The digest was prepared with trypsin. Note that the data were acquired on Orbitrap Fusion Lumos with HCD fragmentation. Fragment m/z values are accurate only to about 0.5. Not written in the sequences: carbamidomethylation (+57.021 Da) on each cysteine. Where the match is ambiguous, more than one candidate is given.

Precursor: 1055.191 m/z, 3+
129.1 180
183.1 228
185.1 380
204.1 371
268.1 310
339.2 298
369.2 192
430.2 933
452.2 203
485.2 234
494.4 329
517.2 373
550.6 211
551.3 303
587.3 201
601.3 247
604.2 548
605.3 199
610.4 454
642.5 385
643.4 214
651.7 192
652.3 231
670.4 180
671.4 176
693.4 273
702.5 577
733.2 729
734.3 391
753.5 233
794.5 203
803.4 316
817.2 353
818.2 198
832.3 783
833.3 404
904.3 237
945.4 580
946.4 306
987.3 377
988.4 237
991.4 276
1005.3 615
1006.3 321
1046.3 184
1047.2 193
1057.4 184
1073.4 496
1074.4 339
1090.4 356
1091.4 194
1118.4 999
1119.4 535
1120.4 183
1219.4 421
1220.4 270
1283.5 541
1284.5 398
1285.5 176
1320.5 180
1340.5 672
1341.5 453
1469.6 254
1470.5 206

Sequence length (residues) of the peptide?
Residue count: 30.

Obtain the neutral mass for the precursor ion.
3162.551 Da, found by subtracting 1.00728 from the m/z and multiplying the difference by 3.

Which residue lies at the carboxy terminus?
K = lysine.

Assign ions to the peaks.
y2 +GK 204.1; y4 +PE 430.2; y5 +S 517.2; y6 +S 604.2; y7 +E 733.2; y8 +V 832.3; y9 +I 945.4; y10 +Q 1073.4; y12 +PI 1283.5; y12 2+ 642.5; y13 +G 1340.5; y14 +E 1469.6; b7 817.2; b8 +S 904.3; b9 +T 1005.3; b10 +I 1118.4; b11 +T 1219.4; b11 2+ 610.4; b12 +T 1320.5; b20 2+ 1046.3; y1-H2O 129.1; b15-H2O 2+ 803.4; y6 iso1 605.3; y7 iso1 734.3; b7 iso1 818.2; y8 iso1 833.3; y9 iso1 946.4; b9 iso1 1006.3; y10 iso1 1074.4; b10 iso1 1119.4; b11 iso1 1220.4; y12 iso1 1284.5; y13 iso1 1341.5; y14 iso1 1470.5

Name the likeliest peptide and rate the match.
ARTEETESTITTTTTAEGPIQIVESSPEGK
P(correct): 99%